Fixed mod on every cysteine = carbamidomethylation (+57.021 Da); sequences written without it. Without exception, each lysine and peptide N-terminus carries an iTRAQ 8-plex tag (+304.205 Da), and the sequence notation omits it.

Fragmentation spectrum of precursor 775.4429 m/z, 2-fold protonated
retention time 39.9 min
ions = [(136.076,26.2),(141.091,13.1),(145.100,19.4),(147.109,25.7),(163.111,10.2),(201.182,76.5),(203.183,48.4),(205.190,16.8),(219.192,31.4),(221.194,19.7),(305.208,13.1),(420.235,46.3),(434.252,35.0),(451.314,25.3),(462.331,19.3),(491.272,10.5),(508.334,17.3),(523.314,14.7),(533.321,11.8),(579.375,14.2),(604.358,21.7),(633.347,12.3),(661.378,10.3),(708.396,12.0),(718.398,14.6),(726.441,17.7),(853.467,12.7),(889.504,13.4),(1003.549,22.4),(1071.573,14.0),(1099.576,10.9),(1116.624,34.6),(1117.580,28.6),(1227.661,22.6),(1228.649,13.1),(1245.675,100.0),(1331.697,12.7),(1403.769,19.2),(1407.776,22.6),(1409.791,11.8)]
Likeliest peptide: DLAFANYK
Conf.: 0.90
Mods: only the fixed ones
Formula: C58[13C]14H112N16[15N]2O19
Calculated monoisotopic mass: 1548.8762 Da
Precursor mass error: -3.2 ppm
Explained intensity: 18%
Cleavages seen: 4 of 7
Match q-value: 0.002
Residues whose order the peaks leave open: F4-Y7
Annotated peaks: 420.235: b1 | 136.076: immonium Y | 451.314: y1 | 604.358: b3 | 1071.573: a7 | 305.208: whole tag | 533.321: b2 | 1099.576: b7

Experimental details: Species of origin: Capra hircus. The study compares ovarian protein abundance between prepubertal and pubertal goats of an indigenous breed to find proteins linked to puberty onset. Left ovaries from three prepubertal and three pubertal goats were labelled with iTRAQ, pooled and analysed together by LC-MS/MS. Protease used: trypsin. Source instrument: Q Exactive HF.